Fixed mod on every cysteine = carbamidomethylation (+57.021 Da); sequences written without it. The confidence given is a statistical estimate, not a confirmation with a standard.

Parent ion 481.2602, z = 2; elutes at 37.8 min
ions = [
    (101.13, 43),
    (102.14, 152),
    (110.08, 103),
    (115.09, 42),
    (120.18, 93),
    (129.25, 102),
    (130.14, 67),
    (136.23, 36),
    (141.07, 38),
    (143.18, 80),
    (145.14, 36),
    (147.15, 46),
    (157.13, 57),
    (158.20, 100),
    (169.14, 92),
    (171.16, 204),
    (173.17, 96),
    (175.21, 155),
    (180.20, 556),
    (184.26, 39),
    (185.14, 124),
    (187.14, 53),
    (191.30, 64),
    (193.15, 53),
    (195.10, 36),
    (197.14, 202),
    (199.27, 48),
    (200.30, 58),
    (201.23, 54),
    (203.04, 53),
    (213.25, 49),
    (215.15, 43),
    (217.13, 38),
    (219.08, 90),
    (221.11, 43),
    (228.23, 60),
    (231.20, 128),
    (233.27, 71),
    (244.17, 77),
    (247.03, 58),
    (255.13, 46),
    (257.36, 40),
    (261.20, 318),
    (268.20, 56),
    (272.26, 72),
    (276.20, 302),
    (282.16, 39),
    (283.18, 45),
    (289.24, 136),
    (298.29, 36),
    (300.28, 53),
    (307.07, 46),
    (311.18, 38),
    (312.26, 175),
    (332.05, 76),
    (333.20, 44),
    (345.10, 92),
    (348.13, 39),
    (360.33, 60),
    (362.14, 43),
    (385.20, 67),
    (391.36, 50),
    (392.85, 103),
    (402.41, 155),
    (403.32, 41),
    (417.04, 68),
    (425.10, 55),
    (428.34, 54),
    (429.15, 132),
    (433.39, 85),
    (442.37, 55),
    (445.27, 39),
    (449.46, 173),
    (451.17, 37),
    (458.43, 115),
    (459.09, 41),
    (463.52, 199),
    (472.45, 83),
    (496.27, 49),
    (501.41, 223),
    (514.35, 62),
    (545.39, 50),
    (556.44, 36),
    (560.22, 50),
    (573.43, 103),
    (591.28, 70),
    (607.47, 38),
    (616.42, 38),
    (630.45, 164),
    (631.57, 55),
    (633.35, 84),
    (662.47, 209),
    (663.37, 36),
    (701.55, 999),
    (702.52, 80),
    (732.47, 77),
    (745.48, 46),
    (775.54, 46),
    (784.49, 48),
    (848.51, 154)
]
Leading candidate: LM[Oxidation]AEVIGGR - secure
Mods: oxidation on M2
Chemical formula: C40H72N12O13S
Calculated monoisotopic mass: 960.5063 Da
Intensity explained: 29%
Bonds covered: 7 of 8
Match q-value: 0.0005
Organism: Deinococcus radiodurans
Neutral mass: 960.506 Da
Peak annotations: {"158.20": "y1-NH3", "175.21": "y1", "215.15": "y2-NH3", "233.27": "a2", "261.20": "b2", "272.26": "y3-NH3", "289.24": "y3", "402.41": "y4", "403.32": "y4 13C", "472.45": "p-H2O 2+", "501.41": "y5", "630.45": "y6", "631.57": "y6 13C", "701.55": "y7", "848.51": "y8"}

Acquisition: Proteolysis was carried out with trypsin. Fragmentation used: HCD. The fragment scans are low resolution (about ±0.5 m/z).